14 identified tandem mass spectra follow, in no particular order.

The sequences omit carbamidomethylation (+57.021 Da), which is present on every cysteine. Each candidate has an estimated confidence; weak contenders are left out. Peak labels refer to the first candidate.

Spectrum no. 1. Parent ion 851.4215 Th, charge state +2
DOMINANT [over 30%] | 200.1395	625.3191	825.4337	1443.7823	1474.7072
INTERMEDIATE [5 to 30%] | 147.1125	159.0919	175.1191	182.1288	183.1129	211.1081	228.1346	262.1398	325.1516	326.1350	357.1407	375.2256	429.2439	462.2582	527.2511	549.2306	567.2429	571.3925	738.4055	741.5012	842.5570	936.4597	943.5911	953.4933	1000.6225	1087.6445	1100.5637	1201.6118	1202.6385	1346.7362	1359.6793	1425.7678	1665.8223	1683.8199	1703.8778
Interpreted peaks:
  147.1125 y1 +K
  262.1398 y2 +D
  375.2256 y3 +L
  462.2582 y4 +S
  625.3191 y5 +Y
  738.4055 y6 +I
  825.4337 y7 +S
  953.4933 y8 +Q
  1100.5637 y9 +F
  1201.6118 y10 +T
  1359.6793 y12 +GT
  1474.7072 y13 +D
  228.1346 b2 +QV
  936.4597 y8-NH3
  211.1081 b2-NH3
  325.1516 b3-H2O
  326.1350 b3-NH3
  200.1395 a2
Suggested sequence: QVDGTTFQSIYSLDK [0.99]
Chemical formula: C75H116N18O27; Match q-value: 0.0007; Neutral mass: 1700.828 Da; Order not fixed by the main ion series: Q1-V2, G4-T5

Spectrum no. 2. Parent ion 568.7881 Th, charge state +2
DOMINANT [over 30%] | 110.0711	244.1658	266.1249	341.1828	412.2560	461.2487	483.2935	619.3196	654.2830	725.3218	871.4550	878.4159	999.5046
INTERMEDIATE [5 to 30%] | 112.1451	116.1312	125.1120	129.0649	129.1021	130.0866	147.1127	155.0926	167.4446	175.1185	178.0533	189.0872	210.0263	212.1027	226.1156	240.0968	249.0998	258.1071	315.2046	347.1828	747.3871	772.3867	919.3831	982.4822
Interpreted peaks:
  147.1127 y1 +K
  315.2046 y3 +PA
  412.2560 y4 +P
  483.2935 y5 +A
  772.3867 y8 +SSD
  871.4550 y9 +V
  999.5046 y10 +Q
  266.1249 b2 +HQ
  654.2830 b6
  725.3218 b7 +A
  129.1021 y1-H2O
  130.0866 y1-NH3
  982.4822 y10-NH3
  249.0998 b2-NH3
  347.1828 b3-H2O
  110.0711 immonium H
Suggested sequence: HQVSSDAPPAK [0.99]
Chemical formula: C48H77N15O17; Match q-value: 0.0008; Neutral mass: 1135.562 Da; Order not fixed by the main ion series: S4-D6, P9-A10

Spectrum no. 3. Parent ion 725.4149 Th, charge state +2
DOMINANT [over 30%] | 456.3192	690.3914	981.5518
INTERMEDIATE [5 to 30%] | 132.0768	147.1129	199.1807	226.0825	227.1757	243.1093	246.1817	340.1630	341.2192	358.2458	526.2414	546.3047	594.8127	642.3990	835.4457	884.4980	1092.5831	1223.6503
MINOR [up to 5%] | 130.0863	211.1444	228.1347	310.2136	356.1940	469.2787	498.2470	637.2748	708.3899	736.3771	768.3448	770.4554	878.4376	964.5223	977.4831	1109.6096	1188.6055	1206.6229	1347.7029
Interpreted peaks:
  147.1129 y1 +K
  246.1817 y2 +V
  456.3192 y4 +PL
  642.3990 y5 +W
  770.4554 y6 +Q
  884.4980 y7 +N
  981.5518 y8 +P
  1109.6096 y9 +Q
  1223.6503 y10 +N
  227.1757 b2 +LL
  341.2192 b3 +N
  469.2787 b4 +Q
  130.0863 y1-NH3
  964.5223 y8-NH3
  1092.5831 y9-NH3
  1206.6229 y10-NH3
  977.4831 b8-NH3
  199.1807 a2
  211.1444 int PL
  228.1347 int LN
  243.1093 int NQ
  310.2136 int PLV
  340.1630 int NQP
  356.1940 int LNQ
  526.2414 int PNQW
  736.3771 int PNQWPL
Suggested sequence: LLNQPNQWPLVK [0.99]
Chemical formula: C68H108N18O17; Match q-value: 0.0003; Neutral mass: 1448.815 Da; Order not fixed by the main ion series: P9-L10

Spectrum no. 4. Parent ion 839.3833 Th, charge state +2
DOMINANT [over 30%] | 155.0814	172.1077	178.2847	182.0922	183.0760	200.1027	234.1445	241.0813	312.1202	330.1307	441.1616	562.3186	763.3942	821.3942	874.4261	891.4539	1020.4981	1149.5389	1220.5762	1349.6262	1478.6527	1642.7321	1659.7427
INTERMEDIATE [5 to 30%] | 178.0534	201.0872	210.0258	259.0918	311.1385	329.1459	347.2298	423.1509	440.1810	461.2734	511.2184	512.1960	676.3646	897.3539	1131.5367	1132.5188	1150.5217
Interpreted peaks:
  234.1445 y2 +SK
  347.2298 y3 +L
  461.2734 y4 +N
  562.3186 y5 +T
  676.3646 y6 +N
  763.3942 y7 +S
  891.4539 y8 +Q
  1020.4981 y9 +E
  1149.5389 y10 +E
  1220.5762 y11 +A
  1349.6262 y12 +E
  1478.6527 y13 +E
  200.1027 b2 +QA
  329.1459 b3 +E
  874.4261 y8-NH3
  1131.5367 y10-H2O
  1132.5188 y10-NH3
  182.0922 b2-H2O
  183.0760 b2-NH3
  311.1385 b3-H2O
  312.1202 b3-NH3
  440.1810 b4-H2O
  441.1616 b4-NH3
  511.2184 b5-H2O
  512.1960 b5-NH3
  897.3539 b8-H2O
  172.1077 a2
  201.0872 int AE
  241.0813 int EE-H2O
  259.0918 int EE
  330.1307 int AEE
Suggested sequence: QAEEAEEQSNTNLSK [0.99]
Chemical formula: C66H108N20O31; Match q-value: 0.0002; Neutral mass: 1676.752 Da; Order not fixed by the main ion series: Q1-A2, S14-K15

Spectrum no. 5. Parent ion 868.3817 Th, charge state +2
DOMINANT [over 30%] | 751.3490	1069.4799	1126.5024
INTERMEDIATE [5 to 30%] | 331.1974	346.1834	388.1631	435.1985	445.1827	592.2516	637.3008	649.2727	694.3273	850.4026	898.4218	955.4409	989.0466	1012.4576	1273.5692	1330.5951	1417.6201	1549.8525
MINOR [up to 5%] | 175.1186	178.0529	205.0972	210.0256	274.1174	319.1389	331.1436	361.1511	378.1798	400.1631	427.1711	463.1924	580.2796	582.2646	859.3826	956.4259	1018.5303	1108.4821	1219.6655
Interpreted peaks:
  175.1186 y1 +R
  346.1834 y4 +GGG
  580.2796 y6 +SF
  637.3008 y7 +G
  694.3273 y8 +G
  751.3490 y9 +G
  898.4218 y10 +F
  955.4409 y11 +G
  1012.4576 y12 +G
  1069.4799 y13 +G
  1126.5024 y14 +G
  1273.5692 y15 +F
  1330.5951 y16 +G
  1417.6201 y17 +S
  205.0972 b2 +FG
  319.1389 b4 +GG
  463.1924 b6 +SG
  1108.4821 y14-H2O
  388.1631 b5-H2O
  445.1827 b6-H2O
  592.2516 b7-H2O
  649.2727 b8-H2O
  435.1985 a6
  859.3826 precursor-H2O++
Suggested sequence: FGGGSGFGGGGFGGGSFGGGR [0.99]
Chemical formula: C76H102N24O24; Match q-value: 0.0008; Neutral mass: 1734.749 Da; Order not fixed by the main ion series: F1-G2, S16-F17

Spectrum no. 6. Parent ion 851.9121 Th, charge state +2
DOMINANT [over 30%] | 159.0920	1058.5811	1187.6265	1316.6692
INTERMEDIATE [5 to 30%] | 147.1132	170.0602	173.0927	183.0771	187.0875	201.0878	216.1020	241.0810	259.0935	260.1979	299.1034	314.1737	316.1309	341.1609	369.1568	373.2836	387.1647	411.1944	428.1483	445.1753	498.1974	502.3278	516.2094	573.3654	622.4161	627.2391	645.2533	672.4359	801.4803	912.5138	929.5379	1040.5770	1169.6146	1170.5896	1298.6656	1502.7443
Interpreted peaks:
  147.1132 y1 +K
  260.1979 y2 +L
  373.2836 y3 +L
  502.3278 y4 +E
  573.3654 y5 +A
  672.4359 y6 +V
  801.4803 y7 +E
  929.5379 y8 +Q
  1058.5811 y9 +E
  1187.6265 y10 +E
  1316.6692 y11 +E
  1502.7443 y12 +W
  201.0878 b2 +EA
  387.1647 b3 +W
  516.2094 b4 +E
  645.2533 b5 +E
  912.5138 y8-NH3
  1040.5770 y9-H2O
  1169.6146 y10-H2O
  1170.5896 y10-NH3
  1298.6656 y11-H2O
  183.0771 b2-H2O
  369.1568 b3-H2O
  498.1974 b4-H2O
  627.2391 b5-H2O
  173.0927 a2
  259.0935 int EE
  314.1737 int AEL
  316.1309 int WE
  445.1753 int WEE
  159.0920 immonium W
Suggested sequence: EAWEEEQEVAELLK [0.99]
Chemical formula: C75H115N17O28; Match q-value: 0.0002; Neutral mass: 1701.810 Da; Order not fixed by the main ion series: E1-A2

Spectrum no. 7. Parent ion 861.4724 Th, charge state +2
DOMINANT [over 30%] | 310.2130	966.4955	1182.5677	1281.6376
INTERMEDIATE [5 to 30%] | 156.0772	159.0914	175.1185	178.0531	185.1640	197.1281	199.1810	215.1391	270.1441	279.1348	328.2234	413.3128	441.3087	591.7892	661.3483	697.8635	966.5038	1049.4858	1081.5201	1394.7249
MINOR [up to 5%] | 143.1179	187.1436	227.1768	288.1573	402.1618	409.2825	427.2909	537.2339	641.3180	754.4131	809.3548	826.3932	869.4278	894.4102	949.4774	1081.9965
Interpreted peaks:
  175.1185 y1 +R
  661.3483 y5
  966.4955 y8 +PAH
  1081.5201 y9 +D
  1182.5677 y10 +T
  591.7892 y10++
  1281.6376 y11 +V
  641.3180 y11++
  1394.7249 y12 +I
  697.8635 y12++
  754.4131 y13++ +I
  215.1391 b2 +LT
  328.2234 b3 +I
  441.3087 b4 +I
  949.4774 y8-NH3
  197.1281 b2-H2O
  310.2130 b3-H2O
  187.1436 a2
  413.3128 a4
  199.1810 int II-CO
  227.1768 int II
  427.2909 int TIIV
Suggested sequence: LTIIVTDPAHCNVLR [0.99]
Chemical formula: C75H128N22O22S; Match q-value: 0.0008; Neutral mass: 1720.930 Da; Order not fixed by the main ion series: L1-T2, P8-H10, C11-L14

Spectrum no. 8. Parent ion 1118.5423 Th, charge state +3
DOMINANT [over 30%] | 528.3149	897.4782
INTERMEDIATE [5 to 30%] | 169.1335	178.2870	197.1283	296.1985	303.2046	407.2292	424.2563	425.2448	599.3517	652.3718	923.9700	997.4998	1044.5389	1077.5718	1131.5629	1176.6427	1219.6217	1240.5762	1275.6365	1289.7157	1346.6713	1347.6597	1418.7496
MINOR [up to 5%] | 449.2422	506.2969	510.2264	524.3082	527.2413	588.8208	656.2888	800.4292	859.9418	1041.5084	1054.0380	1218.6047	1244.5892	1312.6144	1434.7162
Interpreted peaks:
  303.2046 y3 +GVK
  528.3149 y5 +PQ
  599.3517 y6 +A
  800.4292 y9 +GGS
  897.4782 y10 +P
  449.2422 y10++
  1044.5389 y11 +F
  1131.5629 y12 +S
  1218.6047 y13 +S
  1275.6365 y14 +G
  1346.6713 y15 +A
  425.2448 b4
  524.3082 b5 +V
  652.3718 b6 +Q
  407.2292 b4-H2O
  506.2969 b5-H2O
  169.1335 int VP-CO
  197.1283 int VP
  296.1985 int VPV
  424.2563 int PVVQ
Suggested sequence: EVPVVQPTAEEAGSSPVDQSAGSSFPGGSAPQGVK [0.90]
Chemical formula: C143H225N39O54; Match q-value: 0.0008; Neutral mass: 3352.605 Da; Order not fixed by the main ion series: E1-V4, P7-S20, G27-S29, P31-Q32, G33-K35

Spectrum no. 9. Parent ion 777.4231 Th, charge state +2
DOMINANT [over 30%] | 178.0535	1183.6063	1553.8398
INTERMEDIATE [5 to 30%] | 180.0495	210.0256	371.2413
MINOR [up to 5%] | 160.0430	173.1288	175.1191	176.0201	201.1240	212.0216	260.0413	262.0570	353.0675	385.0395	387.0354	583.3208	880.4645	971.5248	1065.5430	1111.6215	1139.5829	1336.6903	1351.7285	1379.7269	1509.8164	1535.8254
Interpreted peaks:
  175.1191 y1 +R
  371.2413 y3 +PV
  583.3208 y5 +PD
  201.1240 b2 +TV
  971.5248 b10
  1183.6063 b12 +PD
  1379.7269 b14 +PV
  880.4645 y8-NH3
  1065.5430 y10-NH3
  1336.6903 y13-NH3
  173.1288 a2
  1351.7285 a14
  1553.8398 precursor
Suggested sequence: TVASLGQGTRPDPVR [0.90]
Chemical formula: C65H112N22O22; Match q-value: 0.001; Neutral mass: 1552.832 Da; Order not fixed by the main ion series: T1-V2, A3-R10, P11-D12, P13-V14

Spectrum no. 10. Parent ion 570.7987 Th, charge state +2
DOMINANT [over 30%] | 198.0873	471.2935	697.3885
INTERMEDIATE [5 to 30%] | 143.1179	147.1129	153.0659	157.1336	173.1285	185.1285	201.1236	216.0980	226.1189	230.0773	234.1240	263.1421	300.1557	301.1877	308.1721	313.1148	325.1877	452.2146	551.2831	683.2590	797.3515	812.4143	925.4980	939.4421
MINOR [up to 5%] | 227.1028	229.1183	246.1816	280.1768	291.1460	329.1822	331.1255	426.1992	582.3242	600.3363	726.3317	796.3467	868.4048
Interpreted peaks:
  147.1129 y1 +K
  246.1816 y2 +V
  471.2935 y4 +PQ
  600.3363 y5 +E
  697.3885 y6 +P
  812.4143 y7 +D
  925.4980 y8 +L
  216.0980 b3 +GSA
  329.1822 b4 +L
  582.3242 y5-H2O
  198.0873 b3-H2O
  426.1992 b5-H2O
  301.1877 a4
  157.1336 int AL-CO
  185.1285 int AL
  201.1236 int LD-CO
  226.1189 int PQ
  227.1028 int PE
  229.1183 int LD
  300.1557 int ALD
  325.1877 int PQV
  452.2146 int PEPQ
  551.2831 int PEPQV
Suggested sequence: GSALDPEPQVK [0.99]
Chemical formula: C49H81N13O18; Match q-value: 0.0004; Neutral mass: 1139.583 Da; Order not fixed by the main ion series: G1-A3, P8-Q9

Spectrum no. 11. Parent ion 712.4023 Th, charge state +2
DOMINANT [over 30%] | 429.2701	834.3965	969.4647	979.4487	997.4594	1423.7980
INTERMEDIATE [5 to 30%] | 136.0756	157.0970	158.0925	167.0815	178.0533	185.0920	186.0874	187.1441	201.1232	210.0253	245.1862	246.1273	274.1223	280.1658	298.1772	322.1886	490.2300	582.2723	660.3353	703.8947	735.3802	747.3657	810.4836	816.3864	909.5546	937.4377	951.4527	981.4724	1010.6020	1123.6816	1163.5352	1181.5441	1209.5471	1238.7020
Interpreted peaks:
  810.4836 y7
  909.5546 y8 +V
  1010.6020 y9 +T
  1123.6816 y10 +L
  1238.7020 y11 +D
  186.0874 b2 +NA
  158.0925 a2
  703.8947 precursor-NH3++
  1423.7980 precursor
Suggested sequence: NADLTVNSHLIVK [0.90]
Chemical formula: C62H106N18O20; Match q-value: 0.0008; Neutral mass: 1422.790 Da; Order not fixed by the main ion series: N1-A2, N7-K13

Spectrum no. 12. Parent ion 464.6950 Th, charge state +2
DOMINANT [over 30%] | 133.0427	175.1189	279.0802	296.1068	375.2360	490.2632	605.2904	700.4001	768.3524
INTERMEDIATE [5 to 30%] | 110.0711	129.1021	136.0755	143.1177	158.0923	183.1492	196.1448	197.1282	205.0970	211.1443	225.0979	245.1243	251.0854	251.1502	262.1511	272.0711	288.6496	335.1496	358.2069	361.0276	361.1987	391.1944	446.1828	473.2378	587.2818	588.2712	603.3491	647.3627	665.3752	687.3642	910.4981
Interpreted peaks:
  175.1189 y1 +R
  262.1511 y2 +S
  375.2360 y3 +L
  490.2632 y4 +D
  605.2904 y5 +D
  768.3524 y6 +Y
  158.0923 y1-NH3
  245.1243 y2-NH3
  358.2069 y3-NH3
  473.2378 y4-NH3
  587.2818 y5-H2O
  133.0427 a1
  296.1068 a2
  136.0755 immonium Y
Suggested sequence: CYDDLSR [0.99]
Chemical formula: C37H57N11O15S; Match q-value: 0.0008; Neutral mass: 927.375 Da; Order not fixed by the main ion series: none

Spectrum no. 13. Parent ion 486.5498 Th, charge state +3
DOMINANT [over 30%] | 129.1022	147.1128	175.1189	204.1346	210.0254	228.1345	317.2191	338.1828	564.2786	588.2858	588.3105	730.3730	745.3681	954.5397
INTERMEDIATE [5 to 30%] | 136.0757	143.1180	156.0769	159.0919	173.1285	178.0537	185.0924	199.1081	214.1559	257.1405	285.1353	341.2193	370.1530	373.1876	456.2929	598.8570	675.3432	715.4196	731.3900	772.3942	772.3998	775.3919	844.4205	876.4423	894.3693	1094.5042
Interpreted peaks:
  175.1189 y1 +R
  338.1828 y2 +Y
  564.2786 y4 +PE
  285.1353 b2 +HF
  894.3693 b7
  257.1405 a2
  136.0757 immonium Y
Suggested sequence: HFHGHYDPEYR [0.90]
Chemical formula: C67H84N20O18; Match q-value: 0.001; Neutral mass: 1456.628 Da; Order not fixed by the main ion series: H1-F2, H3-D7, P8-E9

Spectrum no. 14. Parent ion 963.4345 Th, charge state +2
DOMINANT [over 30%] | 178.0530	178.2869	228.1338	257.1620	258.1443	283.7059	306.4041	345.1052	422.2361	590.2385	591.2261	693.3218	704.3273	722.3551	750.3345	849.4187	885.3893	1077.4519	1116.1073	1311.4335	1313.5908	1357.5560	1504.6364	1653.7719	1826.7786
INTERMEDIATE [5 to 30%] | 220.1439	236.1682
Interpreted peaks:
  422.2361 y3 +FQK
  1077.4519 y8
  1313.5908 y10 +HV
  885.3893 y14++
  1826.7786 y15 +G
  750.3345 b7
  849.4187 b8 +V
  1357.5560 b12
  1504.6364 b13 +F
  257.1620 y2-H2O
  258.1443 y2-NH3
  693.3218 int PETEHV
Suggested sequence: VGPETEHVYDDDFFQK [0.90]
Chemical formula: C87H120N20O30; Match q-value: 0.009; Neutral mass: 1924.854 Da; Order not fixed by the main ion series: P3-E6, Y9-D12, F14-K16

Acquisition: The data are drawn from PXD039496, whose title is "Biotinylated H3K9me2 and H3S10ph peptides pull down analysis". organism=Mus musculus. Digested with trypsin. The mass spectrometer used for acquisition was Orbitrap Fusion Lumos. Fragment m/z values are singly charged equivalents where a charge could be assigned, and as recorded otherwise.